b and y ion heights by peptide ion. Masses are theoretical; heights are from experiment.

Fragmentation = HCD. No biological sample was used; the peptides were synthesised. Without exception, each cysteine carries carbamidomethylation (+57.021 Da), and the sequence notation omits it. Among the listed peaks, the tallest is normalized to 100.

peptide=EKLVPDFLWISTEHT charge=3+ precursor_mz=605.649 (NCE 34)
120.066 15 y1
257.124 61 y2
258.145 12 b2
371.229 16 b3
386.167 13 y3
470.297 22 b4
574.247 100 y5
682.377 16 b6
687.331 59 y6
829.445 33 b7
843.448 8 y14^2+
873.410 44 y7
942.529 27 b8
1128.609 7 b9

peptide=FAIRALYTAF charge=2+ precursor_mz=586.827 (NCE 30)
166.086 100 y1
219.113 11 b2
237.123 49 y2
336.713 4 b6^2+
338.171 6 y3
418.245 3 b7^2+
468.769 6 b8^2+
488.298 8 b4
501.234 3 y4
504.287 3 b9^2+
559.335 9 b5
672.419 36 b6
835.482 47 b7
841.457 2 y7
936.530 50 b8
954.541 8 y8
1007.567 57 b9
1025.578 3 y9

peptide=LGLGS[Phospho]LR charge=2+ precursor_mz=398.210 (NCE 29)
171.113 54 b2
175.119 38 y1
288.203 44 y2
313.157 12 y5^2+
455.201 5 y3
512.223 27 y4
625.307 20 y5
682.328 100 y6

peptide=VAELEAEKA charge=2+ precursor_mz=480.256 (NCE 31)
171.113 100 b2
218.150 57 y2
300.155 41 b3
347.193 27 y3
413.239 6 b4
418.230 48 y4
547.272 49 y5
660.356 56 y6
789.399 95 y7
860.436 100 y8

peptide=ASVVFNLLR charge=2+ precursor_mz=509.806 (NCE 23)
159.076 9 b2
175.119 6 y1
258.145 17 b3
288.203 6 y2
357.213 20 b4
381.237 5 y6^2+
401.287 4 y3
430.771 19 y7^2+
474.287 4 y8^2+
504.282 3 b5
515.330 22 y4
662.398 100 y5
731.409 2 b7
761.467 78 y6
860.535 17 y7
947.567 2 y8